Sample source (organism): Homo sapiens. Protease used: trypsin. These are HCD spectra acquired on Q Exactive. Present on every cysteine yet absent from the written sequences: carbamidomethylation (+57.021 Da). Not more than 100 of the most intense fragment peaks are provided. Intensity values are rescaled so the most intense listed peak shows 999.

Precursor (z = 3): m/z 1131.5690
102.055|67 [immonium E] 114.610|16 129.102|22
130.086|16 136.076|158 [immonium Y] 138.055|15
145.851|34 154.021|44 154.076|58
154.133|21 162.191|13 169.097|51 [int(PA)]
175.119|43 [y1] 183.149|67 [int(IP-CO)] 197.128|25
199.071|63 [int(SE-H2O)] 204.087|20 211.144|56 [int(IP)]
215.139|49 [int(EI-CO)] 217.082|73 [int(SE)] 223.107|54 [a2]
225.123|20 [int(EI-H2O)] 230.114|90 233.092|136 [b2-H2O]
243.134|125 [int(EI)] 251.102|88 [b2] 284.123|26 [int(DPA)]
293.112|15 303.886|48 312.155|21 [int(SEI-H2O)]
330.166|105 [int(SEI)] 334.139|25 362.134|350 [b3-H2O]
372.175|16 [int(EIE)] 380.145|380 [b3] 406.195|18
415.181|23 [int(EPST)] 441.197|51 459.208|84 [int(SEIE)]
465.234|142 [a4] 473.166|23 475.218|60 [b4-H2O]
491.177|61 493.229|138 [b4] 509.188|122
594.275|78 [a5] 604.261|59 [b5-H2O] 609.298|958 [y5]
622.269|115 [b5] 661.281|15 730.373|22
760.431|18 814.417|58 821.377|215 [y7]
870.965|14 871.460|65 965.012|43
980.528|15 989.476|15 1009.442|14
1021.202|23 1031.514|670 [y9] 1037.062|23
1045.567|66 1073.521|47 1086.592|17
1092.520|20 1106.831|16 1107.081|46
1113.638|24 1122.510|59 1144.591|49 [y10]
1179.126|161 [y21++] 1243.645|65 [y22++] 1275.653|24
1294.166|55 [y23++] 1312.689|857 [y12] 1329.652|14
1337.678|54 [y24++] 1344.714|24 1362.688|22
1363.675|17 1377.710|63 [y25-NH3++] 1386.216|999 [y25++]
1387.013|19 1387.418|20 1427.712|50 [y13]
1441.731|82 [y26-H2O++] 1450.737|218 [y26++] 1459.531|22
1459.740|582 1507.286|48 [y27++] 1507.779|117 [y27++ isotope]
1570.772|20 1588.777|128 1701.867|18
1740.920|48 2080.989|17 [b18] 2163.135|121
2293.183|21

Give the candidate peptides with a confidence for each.
YSEIEPSTEGEVIYRVLDPAIPIPDPYSSR (0.99)

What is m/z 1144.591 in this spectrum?
m/z 1144.591 is y10: the last 10 residues (IPIPDPYSSR), charge 1+.

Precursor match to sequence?
Calculation gives m/z 1131.5681, hence an error of +0.8 ppm.

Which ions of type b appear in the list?
b2, b3, b4, b5 and b18.

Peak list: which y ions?
y1, y5, y7, y9, y10, y12, y13, y21, y22, y23, y24, y25, y26 and y27.